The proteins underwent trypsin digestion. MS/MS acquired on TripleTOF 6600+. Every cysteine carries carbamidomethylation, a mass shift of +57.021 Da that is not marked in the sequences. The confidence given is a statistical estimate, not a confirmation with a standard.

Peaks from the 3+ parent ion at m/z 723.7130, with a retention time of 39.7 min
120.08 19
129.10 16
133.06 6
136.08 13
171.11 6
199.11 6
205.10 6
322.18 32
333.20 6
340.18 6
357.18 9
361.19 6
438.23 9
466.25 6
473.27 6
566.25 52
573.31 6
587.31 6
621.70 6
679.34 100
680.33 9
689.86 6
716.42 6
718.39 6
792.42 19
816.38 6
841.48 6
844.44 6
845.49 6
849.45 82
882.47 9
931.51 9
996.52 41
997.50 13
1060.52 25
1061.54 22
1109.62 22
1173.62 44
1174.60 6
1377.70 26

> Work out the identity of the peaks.
120.08 (imm. F) | 136.08 (imm. Y) | 171.11 (GI internal) | 205.10 (FG internal) | 322.18 (y2) | 357.18 (LDQ internal) | 466.25 (b8(2+)) | 473.27 (YPVL internal) | 566.25 (y4) | 587.31 (b10(2+)) | 679.34 (y5) | 792.42 (y6) | 844.44 (b7) | 849.45 (y7) | 996.52 (y8) | 1060.52 (b9) | 1173.62 (b10) | 1377.70 (b12)

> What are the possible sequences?
KYPVLDQSELFGIIEDFR
P(correct): 99%

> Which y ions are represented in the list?
y2, y4, y5, y6, y7 and y8.